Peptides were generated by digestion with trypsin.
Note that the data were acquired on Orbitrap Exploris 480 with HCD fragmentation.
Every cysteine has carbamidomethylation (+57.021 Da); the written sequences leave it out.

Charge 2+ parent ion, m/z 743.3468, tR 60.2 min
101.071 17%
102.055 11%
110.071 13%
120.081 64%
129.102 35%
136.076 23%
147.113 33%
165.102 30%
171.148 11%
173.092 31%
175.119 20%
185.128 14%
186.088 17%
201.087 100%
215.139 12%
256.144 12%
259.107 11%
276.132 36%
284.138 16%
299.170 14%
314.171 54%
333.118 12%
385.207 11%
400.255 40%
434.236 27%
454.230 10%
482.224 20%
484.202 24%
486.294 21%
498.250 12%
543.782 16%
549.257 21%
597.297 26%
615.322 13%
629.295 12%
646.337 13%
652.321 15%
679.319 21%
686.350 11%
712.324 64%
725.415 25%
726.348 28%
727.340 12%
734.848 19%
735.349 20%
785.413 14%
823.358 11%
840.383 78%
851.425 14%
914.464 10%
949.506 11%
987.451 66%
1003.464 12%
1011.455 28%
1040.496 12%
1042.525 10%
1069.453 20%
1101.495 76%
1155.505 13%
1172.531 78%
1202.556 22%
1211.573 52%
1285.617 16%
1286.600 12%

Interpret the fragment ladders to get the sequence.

In neutral form, the 2+ precursor at m/z 743.3468 has a mass of 1484.679 Da.

Here is the y series, read from the C-terminus and starting from water plus a proton (19.018):
y1 175.119: +156.101 = R
y ion 434.236: +259.117 = a gap, perhaps C(+57.02) + V, or K + M, or M + Q
y ion 549.257: +115.021 = D
y ion 712.324: +163.067 = Y
y ion 840.383: +128.059 = Q
y ion 987.451: +147.068 = F
y ion 1101.495: +114.044 = N
y ion 1172.531: +71.036 = A
y ion 1285.617: +113.086 = L/I
The gap from the last y ion to the whole peptide (MH+) is 200.07, which corresponds to a gap, perhaps A + E

b ions: N-terminus first, starting mass one proton (1.007):
b2 201.087: +200.080 = a gap, perhaps A + E
b3 314.171: +113.084 = L/I
b4 385.207: +71.036 = A

These steps get as far as [gap 200.080]LANFQYD[gap 259.117]R, leaving the gaps open. Leu and Ile weigh the same, so both are written L.

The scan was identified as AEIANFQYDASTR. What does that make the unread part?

200.080 = AE (calculated 200.080)
259.117 = AST (calculated 259.117)
Whole peptide: calculated 1484.690 Da, measured 1484.679.

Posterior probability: 0.90
Annotation: {"immonium Q": 101.071, "immonium E": 102.055, "immonium F": 120.081, "immonium Y": 136.076, "a2": 173.092, "y1": 175.119, "IA internal": 185.128, "AN internal": 186.088, "b2": 201.087, "FQ internal": 276.132, "IAN internal": 299.170, "b3": 314.171, "b4": 385.207, "y4": 434.236, "b5-NH3": 482.224, "y5": 549.257, "b6-NH3": 629.295, "y6": 712.324, "y7-NH3": 823.358, "y7": 840.383, "y8": 987.451, "y9": 1101.495, "y10-NH3": 1155.505, "y10": 1172.531, "y11": 1285.617}